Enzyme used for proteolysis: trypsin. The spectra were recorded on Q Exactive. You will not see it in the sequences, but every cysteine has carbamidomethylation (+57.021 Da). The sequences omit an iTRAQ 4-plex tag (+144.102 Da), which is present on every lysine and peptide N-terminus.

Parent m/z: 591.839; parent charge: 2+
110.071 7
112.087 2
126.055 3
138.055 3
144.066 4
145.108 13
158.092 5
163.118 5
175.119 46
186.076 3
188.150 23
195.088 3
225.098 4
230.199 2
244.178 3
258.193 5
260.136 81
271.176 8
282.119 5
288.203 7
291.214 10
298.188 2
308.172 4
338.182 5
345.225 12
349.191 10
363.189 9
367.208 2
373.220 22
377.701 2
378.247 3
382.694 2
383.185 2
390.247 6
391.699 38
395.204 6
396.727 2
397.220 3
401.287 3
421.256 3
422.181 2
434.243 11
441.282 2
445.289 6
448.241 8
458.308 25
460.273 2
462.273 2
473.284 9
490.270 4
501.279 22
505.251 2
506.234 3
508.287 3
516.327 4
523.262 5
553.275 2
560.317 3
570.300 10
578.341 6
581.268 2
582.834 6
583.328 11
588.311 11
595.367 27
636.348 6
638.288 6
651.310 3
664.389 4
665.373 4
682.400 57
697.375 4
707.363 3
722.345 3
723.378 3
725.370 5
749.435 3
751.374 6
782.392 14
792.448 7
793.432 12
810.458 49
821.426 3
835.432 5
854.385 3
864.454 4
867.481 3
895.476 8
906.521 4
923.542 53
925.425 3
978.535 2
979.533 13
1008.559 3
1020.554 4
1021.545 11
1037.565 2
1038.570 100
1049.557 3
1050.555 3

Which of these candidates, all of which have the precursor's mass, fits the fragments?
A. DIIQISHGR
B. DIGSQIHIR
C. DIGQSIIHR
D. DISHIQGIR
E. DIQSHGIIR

Which one? E, DIQSHGIIR.

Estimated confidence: almost certain, 99%
Labelled peaks:
y1+ 175.12
y2+ 288.20
y3+ 401.29
y4+ 458.31
y5+ 595.37
y5++ 298.19
y6+ 682.40
y7+ 810.46
y8+ 923.54
y8++ 462.27
b1+ 260.14
b2+ 373.22
b3+ 501.28
b4+ 588.31
b5+ 725.37
b5++ 363.19
b6+ 782.39
b6++ 391.70
b7+ 895.48
b7++ 448.24
b8+ 1008.56
y1-NH3+ 158.09
y2-NH3+ 271.18
y4-NH3+ 441.28
y5-NH3+ 578.34
y6-H2O+ 664.39
y6-NH3+ 665.37
y7-H2O+ 792.45
y7-NH3+ 793.43
y7-H2O++ 396.73
y7-NH3++ 397.22
y8-NH3+ 906.52
b4-H2O+ 570.30
b5-H2O+ 707.36
b6-H2O++ 382.69
b6-NH3++ 383.19
a2+ 345.23
a3+ 473.28
a4+ 560.32
a5+ 697.38
a7+ 867.48
parent-H2O++ 582.83
parent-NH3++ 583.33
internal-HG 195.09
internal-SH 225.10
internal-SHG 282.12
internal-HGI 308.17
internal-SHGI 395.20
internal-HGII 421.26
H immonium 110.07
R-NH3 immonium 112.09
intact tag 145.11